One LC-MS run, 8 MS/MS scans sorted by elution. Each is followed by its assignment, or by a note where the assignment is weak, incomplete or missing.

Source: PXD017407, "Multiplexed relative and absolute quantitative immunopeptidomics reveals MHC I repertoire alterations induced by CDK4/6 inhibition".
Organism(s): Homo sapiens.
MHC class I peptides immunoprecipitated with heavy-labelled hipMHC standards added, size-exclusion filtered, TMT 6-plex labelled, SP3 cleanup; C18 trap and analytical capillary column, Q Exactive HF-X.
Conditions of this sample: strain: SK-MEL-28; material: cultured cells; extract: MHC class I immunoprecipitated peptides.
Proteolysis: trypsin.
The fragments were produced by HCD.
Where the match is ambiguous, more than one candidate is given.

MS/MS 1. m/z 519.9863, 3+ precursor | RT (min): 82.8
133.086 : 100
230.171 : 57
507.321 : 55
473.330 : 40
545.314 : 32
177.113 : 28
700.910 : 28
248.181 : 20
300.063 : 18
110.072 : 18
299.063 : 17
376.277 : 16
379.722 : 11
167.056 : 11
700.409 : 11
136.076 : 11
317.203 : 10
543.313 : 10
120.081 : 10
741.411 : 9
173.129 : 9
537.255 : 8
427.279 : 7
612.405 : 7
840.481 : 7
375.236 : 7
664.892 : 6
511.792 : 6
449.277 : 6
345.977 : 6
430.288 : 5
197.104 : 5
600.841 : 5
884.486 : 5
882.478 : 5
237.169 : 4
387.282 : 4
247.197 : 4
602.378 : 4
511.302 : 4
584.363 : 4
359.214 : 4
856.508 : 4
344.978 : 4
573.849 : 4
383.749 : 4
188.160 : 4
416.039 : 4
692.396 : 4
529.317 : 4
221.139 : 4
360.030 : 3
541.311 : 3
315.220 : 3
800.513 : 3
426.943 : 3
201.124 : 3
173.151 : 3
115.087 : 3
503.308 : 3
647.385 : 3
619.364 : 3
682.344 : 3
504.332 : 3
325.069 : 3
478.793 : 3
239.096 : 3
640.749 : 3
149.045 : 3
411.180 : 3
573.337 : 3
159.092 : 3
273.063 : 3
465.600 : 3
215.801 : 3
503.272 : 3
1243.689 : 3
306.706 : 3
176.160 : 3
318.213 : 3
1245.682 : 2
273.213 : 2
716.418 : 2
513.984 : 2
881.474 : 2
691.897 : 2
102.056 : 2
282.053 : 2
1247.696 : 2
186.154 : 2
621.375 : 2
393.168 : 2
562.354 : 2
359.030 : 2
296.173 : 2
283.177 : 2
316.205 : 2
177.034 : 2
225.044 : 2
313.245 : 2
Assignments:
  376.277 y1 +K[TMT6plex]
  473.330 y2 +P
  237.169 y2^2
  602.378 y3 +E
  800.513 y5 +VV
  507.321 y7^2 +GR
  621.375 y9^2 +ID
  317.203 b1 +[TMT6plex]-S
  430.288 b2 +I
  545.314 b3 +D
  379.722 b5^2 +GR
  478.793 b7^2 +VV
  543.313 b8^2 +E
  584.363 y3-H2O
  741.411 b5-NH3
  840.481 b6-NH3
  513.984 parent-H2O^3
  102.056 Imm-E
  230.171 cleaved tag
Top candidate: [TMT6plex]-SIDGRVVEPK[TMT6plex]
Estimated probability: 99%
Other possibilities: none
PTMs: a TMT 6/10/11-plex tag on the N-terminus and a TMT 6/10/11-plex tag on K10
Calculated mass: 1556.9292 Da
Error: +5.1 ppm
Bonds covered: 7 of 9
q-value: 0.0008
From protein: Heterogeneous nuclear ribonucleoproteins A2/B1 (HNRNPA2B1, P22626)

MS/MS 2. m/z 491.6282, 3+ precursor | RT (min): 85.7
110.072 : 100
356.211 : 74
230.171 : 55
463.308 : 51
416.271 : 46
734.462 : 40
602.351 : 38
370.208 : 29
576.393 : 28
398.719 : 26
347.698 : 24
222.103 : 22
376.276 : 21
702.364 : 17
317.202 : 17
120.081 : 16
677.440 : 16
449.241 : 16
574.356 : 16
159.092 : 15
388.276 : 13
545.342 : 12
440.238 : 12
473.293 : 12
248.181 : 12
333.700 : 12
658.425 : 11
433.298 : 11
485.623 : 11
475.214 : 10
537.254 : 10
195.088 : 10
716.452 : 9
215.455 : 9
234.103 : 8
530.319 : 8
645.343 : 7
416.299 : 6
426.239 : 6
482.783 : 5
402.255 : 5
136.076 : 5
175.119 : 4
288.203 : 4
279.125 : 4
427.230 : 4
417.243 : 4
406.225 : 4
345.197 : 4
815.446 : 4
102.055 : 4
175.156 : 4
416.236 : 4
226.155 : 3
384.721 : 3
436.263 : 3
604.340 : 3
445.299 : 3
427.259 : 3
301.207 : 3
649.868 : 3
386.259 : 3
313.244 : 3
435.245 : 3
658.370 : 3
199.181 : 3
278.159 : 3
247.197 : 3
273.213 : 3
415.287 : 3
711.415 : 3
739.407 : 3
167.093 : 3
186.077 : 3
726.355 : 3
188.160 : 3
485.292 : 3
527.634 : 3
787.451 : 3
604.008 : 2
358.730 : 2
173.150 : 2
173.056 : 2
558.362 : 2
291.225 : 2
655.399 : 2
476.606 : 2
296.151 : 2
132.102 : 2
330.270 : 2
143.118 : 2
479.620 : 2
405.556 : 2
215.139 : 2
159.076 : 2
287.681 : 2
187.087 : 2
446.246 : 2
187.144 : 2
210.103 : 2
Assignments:
  376.276 y1 +K[TMT6plex]
  463.308 y2 +S
  576.393 y3 +L
  677.440 y4 +T
  734.462 y5 +G
  436.263 y6^2 +H
  317.202 b1 +[TMT6plex]-S
  416.271 b2 +V
  602.351 b3 +W
  739.407 b4 +H
  370.208 b4^2
  398.719 b5^2 +G
  449.241 b6^2 +T
  445.299 y2-H2O
  716.452 y5-H2O
  358.730 y5-H2O^2
  427.259 y6-H2O^2
  440.238 b6-H2O^2
  388.276 a2
  574.356 a3
  711.415 a4
  485.623 parent-H2O^3
  159.076 internal GT
  167.093 internal HG-CO
  187.144 internal TL-CO
  195.088 internal HG
  215.139 internal TL
  110.072 Imm-H
  159.092 Imm-W
  230.171 cleaved tag
Top candidate: [TMT6plex]-SVWHGTLSK[TMT6plex]
Estimated probability: 99%
Other possibilities: none
PTMs: a TMT 6/10/11-plex tag on the N-terminus and a TMT 6/10/11-plex tag on K9
Calculated mass: 1471.8553 Da
Error: +5.1 ppm
Bonds covered: 8 of 8
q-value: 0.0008
From protein: FAST kinase domain-containing protein 4 (TBRG4, Q969Z0)

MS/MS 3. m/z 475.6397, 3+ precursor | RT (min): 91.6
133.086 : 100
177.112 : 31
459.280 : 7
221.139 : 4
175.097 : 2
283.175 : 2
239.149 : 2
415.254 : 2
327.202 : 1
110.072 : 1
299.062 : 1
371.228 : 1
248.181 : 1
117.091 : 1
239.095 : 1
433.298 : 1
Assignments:
  433.298 y2 +GK[TMT6plex]
  110.072 Imm-H
Top candidate: [TMT6plex]-GVLGTVVHGK[TMT6plex]
Estimated probability: 50%
Other possibilities: anything else (prob. 50%)

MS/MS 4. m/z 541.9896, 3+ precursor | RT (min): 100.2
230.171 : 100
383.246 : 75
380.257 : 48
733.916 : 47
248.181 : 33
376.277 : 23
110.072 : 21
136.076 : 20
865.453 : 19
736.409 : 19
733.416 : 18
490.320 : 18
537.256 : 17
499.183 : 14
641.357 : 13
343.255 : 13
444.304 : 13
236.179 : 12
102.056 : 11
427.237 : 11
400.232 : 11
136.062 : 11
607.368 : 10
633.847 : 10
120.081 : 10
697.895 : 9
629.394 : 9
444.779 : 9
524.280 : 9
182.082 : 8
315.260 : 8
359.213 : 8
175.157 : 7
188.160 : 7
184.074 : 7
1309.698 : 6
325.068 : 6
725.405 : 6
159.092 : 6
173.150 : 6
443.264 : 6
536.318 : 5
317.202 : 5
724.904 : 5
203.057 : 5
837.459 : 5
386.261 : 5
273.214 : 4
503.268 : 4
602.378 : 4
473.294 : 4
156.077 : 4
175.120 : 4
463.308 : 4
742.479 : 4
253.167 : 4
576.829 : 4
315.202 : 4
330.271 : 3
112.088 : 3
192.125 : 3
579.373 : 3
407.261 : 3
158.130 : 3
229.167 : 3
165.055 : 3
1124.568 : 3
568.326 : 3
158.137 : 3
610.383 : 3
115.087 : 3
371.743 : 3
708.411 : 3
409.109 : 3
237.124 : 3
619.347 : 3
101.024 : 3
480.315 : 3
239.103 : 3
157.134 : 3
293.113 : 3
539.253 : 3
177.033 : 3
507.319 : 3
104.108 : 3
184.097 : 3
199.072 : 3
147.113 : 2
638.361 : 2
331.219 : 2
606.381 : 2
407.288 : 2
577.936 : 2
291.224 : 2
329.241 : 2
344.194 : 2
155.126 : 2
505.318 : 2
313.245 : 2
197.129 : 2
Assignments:
  376.277 y1 +K[TMT6plex]
  490.320 y2 +N
  380.257 y4^2 +LR
  444.779 y5^2 +E
  641.357 y8^2 +TYE
  343.255 b1 +[TMT6plex]-I
  444.304 b2 +T
  607.368 b3 +Y
  736.409 b4 +E
  865.453 b5 +E
  473.294 y2-NH3
  629.394 y3-NH3
  315.202 y3-NH3^2
  742.479 y4-NH3
  371.743 y4-NH3^2
  315.260 a1
  579.373 a3
  708.411 a4
  837.459 a5
  536.318 parent-NH3^3
  102.056 Imm-E
  112.088 Imm-R-NH3
  136.076 Imm-Y
  230.171 cleaved tag
Top candidate: [TMT6plex]-ITYEELRNK[TMT6plex]
Estimated probability: 99%
Other possibilities: none
PTMs: a TMT 6/10/11-plex tag on the N-terminus and a TMT 6/10/11-plex tag on K9
Calculated mass: 1622.9398 Da
Error: +4.4 ppm
Bonds covered: 7 of 8
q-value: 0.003
From protein: OCIA domain-containing protein 1 (OCIAD1, Q9NX40)

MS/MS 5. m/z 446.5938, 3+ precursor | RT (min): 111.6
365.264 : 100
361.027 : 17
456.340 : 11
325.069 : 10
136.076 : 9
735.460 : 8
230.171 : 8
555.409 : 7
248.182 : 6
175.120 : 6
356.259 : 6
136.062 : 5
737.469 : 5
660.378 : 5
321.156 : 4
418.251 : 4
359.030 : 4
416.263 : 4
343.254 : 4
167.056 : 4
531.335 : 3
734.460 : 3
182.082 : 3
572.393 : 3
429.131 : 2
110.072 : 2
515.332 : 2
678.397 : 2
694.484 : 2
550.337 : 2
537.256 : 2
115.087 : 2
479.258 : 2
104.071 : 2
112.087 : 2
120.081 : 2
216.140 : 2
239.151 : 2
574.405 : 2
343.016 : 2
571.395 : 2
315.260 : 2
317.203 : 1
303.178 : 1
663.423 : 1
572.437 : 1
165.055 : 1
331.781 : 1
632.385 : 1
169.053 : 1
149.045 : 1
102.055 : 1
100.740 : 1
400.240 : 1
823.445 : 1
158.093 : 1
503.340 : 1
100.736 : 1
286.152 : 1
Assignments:
  175.120 y1 +R
  303.178 y2 +Q
  416.263 y3 +I
  515.332 y4 +V
  678.397 y5 +Y
  317.203 b1 +[TMT6plex]-S
  418.251 b2 +T
  531.335 b3 +I
  660.378 b4 +E
  823.445 b5 +Y
  158.093 y1-NH3
  286.152 y2-NH3
  400.240 b2-H2O
  503.340 a3
  632.385 a4
  102.055 Imm-E
  112.087 Imm-R-NH3
  136.076 Imm-Y
  230.171 cleaved tag
Top candidate: [TMT6plex]-STIEYVIQR
Estimated probability: 99%
Other possibilities: none
PTMs: a TMT 6/10/11-plex tag on the N-terminus
Calculated mass: 1336.7554 Da
Error: +3.1 ppm
Bonds covered: 8 of 8
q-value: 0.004
From protein: Protein transport protein Sec23B (SEC23B, Q15437)

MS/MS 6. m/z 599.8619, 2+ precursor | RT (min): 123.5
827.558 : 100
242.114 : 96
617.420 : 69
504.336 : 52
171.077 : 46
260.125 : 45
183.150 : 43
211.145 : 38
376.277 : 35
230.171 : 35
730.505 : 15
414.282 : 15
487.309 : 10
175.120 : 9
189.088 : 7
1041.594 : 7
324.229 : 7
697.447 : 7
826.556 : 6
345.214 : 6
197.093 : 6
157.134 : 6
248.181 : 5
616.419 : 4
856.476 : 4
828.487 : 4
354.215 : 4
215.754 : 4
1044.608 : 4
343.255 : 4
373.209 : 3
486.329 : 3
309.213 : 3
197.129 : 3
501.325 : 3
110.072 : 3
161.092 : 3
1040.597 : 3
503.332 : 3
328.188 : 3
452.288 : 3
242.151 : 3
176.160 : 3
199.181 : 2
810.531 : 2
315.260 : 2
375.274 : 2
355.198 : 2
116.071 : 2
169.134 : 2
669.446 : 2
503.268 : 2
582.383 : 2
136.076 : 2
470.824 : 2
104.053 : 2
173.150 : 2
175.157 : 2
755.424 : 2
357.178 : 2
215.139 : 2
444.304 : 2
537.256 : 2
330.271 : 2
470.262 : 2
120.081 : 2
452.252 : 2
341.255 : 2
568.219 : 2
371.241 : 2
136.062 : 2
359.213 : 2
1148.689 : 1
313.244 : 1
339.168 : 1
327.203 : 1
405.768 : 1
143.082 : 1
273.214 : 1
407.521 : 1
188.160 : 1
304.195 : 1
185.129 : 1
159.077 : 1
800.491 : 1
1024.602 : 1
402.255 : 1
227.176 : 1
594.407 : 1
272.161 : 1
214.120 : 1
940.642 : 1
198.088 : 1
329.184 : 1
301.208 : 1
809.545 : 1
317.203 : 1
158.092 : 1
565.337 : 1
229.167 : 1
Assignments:
  175.120 y1 +R
  371.241 y3 +PV
  755.424 y7
  856.476 y8 +T
  343.255 b1 +[TMT6plex]-L
  444.304 b2 +T
  501.325 b3 +G
  697.447 b5 +PV
  828.487 b6 +M
  1024.602 b8 +PV
  158.092 y1-NH3
  354.215 y3-NH3
  315.260 a1
  800.491 a6
  104.053 Imm-M
  230.171 cleaved tag
Top candidate: [TMT6plex]-LTGPVMPVR
Estimated probability: 60%
Other possibilities: anything else (prob. 40%)

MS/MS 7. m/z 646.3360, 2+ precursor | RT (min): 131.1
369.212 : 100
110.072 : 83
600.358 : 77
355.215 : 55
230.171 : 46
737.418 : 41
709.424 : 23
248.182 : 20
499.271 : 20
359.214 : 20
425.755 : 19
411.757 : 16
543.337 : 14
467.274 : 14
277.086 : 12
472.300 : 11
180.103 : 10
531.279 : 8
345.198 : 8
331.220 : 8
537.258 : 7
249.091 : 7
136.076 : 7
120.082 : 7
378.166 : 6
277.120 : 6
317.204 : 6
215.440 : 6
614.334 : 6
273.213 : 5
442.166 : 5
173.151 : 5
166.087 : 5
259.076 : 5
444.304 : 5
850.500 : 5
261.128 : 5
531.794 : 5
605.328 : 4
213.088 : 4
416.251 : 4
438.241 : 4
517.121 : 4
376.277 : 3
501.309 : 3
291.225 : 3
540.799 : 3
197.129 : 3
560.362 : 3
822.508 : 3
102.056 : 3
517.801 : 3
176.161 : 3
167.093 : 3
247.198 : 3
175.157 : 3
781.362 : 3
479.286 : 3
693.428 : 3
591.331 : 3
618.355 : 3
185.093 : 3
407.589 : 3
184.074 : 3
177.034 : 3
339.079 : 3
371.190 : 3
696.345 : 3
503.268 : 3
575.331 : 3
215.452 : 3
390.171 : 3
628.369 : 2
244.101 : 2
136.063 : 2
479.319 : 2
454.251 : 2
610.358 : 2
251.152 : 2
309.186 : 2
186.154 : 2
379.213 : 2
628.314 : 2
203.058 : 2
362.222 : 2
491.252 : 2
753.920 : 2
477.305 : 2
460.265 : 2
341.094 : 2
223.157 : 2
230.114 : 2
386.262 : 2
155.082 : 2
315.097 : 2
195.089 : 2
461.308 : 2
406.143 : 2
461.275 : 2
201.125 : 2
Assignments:
  166.087 y1 +F
  442.166 y3 +M[Oxidation]E
  359.214 b1 +[TMT6plex]-E
  472.300 b2 +I
  543.337 b3 +A
  600.358 b4 +G
  737.418 b5 +H
  369.212 b5^2
  850.500 b6 +I
  425.755 b6^2
  499.271 b7^2 +M[Oxidation]
  277.120 y2-H2O
  378.166 y3-CH4SO
  491.252 y4-CH4SO
  628.314 y5-CH4SO
  331.220 a1
  444.304 a2
  709.424 a5
  822.508 a6
  614.334 parent-CH4SO^2
  167.093 internal GH-CO
  195.089 internal GH
  223.157 internal HI-CO
  249.091 internal M[Oxidation]E-CO
  251.152 internal HI
  259.076 internal M[Oxidation]E-H2O
  261.128 internal IM[Oxidation]
  277.086 internal M[Oxidation]E
  379.213 internal IAGH
  390.171 internal IM[Oxidation]E
  102.056 Imm-E
  110.072 Imm-H
  120.082 Imm-F
  230.171 cleaved tag
Top candidate: [TMT6plex]-EIAGHIM[Oxidation]EF
Estimated probability: 99%
Other possibilities: none
PTMs: a TMT 6/10/11-plex tag on the N-terminus and oxidation on M7
Calculated mass: 1290.6481 Da
Error: +7.2 ppm
Bonds covered: 8 of 8
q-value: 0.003
From protein: Pumilio homolog 1 (PUM1, Q14671)

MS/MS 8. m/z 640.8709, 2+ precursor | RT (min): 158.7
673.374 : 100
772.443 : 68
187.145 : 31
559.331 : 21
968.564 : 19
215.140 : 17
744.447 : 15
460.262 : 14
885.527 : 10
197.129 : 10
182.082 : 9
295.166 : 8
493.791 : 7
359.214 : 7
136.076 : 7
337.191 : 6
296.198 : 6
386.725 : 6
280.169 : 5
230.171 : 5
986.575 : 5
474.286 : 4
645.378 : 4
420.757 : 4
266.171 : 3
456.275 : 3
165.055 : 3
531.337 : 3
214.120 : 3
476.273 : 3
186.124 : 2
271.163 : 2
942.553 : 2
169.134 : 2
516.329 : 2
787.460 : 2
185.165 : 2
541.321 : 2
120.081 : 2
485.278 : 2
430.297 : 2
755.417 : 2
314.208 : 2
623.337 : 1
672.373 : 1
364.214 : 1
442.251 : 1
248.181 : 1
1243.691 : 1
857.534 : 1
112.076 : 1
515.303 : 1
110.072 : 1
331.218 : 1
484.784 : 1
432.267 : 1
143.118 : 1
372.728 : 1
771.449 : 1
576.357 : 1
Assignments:
  182.082 y1 +Y
  295.166 y2 +L
  359.214 b1 +[TMT6plex]-E
  460.262 b2 +T
  559.331 b3 +V
  673.374 b4 +N
  772.443 b5 +V
  885.527 b6 +I
  986.575 b7 +T
  442.251 b2-H2O
  541.321 b3-H2O
  755.417 b5-NH3
  968.564 b7-H2O
  331.218 a1
  432.267 a2
  531.337 a3
  645.378 a4
  744.447 a5
  857.534 a6
  186.124 internal VN-CO
  187.145 internal IT-CO
  197.129 internal IT-H2O
  214.120 internal VN
  215.140 internal IT
  296.198 internal VIT-H2O
  314.208 internal VIT
  136.076 Imm-Y
  230.171 cleaved tag
Top candidate: [TMT6plex]-ETVNVITLY
Estimated probability: 99%
Other possibilities: none
PTMs: a TMT 6/10/11-plex tag on the N-terminus
Calculated mass: 1279.7227 Da
Error: +3.6 ppm
Bonds covered: 8 of 8
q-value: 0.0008
From protein: Tumor susceptibility gene 101 protein (TSG101, Q99816)